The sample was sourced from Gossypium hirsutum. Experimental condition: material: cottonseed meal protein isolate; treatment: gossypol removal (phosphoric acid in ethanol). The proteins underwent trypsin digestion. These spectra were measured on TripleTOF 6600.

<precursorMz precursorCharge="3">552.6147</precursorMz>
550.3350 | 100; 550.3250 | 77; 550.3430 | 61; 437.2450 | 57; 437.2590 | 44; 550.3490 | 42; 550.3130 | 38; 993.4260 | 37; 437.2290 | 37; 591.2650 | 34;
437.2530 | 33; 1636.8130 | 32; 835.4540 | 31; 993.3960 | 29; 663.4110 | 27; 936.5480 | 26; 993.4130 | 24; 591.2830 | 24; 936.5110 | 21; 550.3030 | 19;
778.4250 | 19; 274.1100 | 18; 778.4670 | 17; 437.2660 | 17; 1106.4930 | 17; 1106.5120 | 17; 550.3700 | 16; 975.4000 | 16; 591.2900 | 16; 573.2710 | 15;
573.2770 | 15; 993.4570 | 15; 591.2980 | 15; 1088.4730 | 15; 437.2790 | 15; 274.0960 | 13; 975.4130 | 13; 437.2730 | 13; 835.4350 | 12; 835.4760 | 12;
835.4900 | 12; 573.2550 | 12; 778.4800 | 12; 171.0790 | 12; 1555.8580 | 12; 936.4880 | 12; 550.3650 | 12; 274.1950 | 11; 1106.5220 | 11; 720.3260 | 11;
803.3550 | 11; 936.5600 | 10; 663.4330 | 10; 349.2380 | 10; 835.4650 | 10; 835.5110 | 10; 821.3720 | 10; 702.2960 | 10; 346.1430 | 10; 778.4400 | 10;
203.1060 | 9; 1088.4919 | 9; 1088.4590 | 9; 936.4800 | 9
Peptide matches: {"ESFNIETGDIIYVR": "almost certain, 99%"}
Mods: none
Chemical formula: C74H114N18O25
Calculated mass: 1654.8203 Da
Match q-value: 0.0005
Protein's organism: Gossypium hirsutum
Neutral mass: 1654.822 Da
Marked peaks:
mz,ion
346.1430,b3-H2O
437.2530,y3
550.3350,y4
573.2710,b5-H2O
591.2830,b5
663.4110,y5
702.2960,b6-H2O
720.3260,b6
778.4400,y6
803.3550,b7-H2O
821.3720,b7
835.4650,y7
936.5110,y8
975.4000,b9-H2O
993.4130,b9
1088.4919,b10-H2O
1106.4930,b10